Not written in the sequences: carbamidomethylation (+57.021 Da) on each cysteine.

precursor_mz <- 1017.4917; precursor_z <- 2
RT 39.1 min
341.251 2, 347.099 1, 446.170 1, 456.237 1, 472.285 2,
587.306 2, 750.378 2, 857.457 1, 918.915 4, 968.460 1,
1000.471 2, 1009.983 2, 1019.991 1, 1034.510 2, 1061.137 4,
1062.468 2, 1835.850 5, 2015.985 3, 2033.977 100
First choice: VVGIGECGLDFHYDLSPR (confidence 0.90)
Modifications: only the fixed ones; Chemical formula: C90H136N24O28S; Monoisotopic mass: 2032.9677 Da; Precursor mass error: +0.6 ppm; Share of listed intensity explained: 83%; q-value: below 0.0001; Protein: Mg-dependent Dnase TatD (CCNA_01898, A0A0H3C8G2); Taxon: Caulobacter vibrioides; Observed mass: 2032.969 Da
Marked peaks: {"y_4": 472.285, "y_5": 587.306, "y_6": 750.378, "b_10": 1000.471, "y_8": 1034.510, "y_16": 1835.850, "precursor": 2033.977}

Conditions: Organism: Caulobacter vibrioides NA1000. Sample details: strain: NA1000; material: whole cells. For digestion, trypsin was used. Spectra were acquired on timsTOF Pro.